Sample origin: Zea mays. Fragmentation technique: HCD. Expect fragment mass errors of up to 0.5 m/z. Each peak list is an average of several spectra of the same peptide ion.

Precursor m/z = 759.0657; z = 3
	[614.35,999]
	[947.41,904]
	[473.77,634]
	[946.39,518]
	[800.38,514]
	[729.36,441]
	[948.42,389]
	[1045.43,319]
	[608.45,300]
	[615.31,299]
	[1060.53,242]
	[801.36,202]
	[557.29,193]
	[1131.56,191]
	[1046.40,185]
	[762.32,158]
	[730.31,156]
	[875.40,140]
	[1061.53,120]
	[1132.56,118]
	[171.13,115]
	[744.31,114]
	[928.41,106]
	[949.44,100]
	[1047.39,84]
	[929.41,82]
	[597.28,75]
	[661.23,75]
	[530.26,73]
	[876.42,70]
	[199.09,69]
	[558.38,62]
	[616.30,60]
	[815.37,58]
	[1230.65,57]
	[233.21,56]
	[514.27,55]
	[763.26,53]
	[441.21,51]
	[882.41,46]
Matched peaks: 557.29: y5, 614.35: y6, 729.36: y7, 800.38: y8, 947.41: y9, 1060.53: y10, 1131.56: y11, 1230.65: y12, 530.26: b5, 661.23: b6, 762.32: b7, 875.40: b8, 946.39: b9, 473.77: b9(2+), 1045.43: b10, 608.45: b12(2+), 597.28: y6-17, 441.21: b4-18, 744.31: b7-18, 928.41: b9-18, 558.38: y5+i, 615.31: y6+i, 730.31: y7+i, 763.26: b7+i, 801.36: y8+i, 876.42: b8+i, 948.42: y9+i, 1046.40: b10+i, 1061.53: y10+i, 1132.56: y11+i
Peptide: M[Oxidation]PDVAMTLAVVALFADGPTAIR - 75%; or MPDVAM[Oxidation]TLAVVALFADGPTAIR - 20%
Too few site-determining ions to place the modification firmly.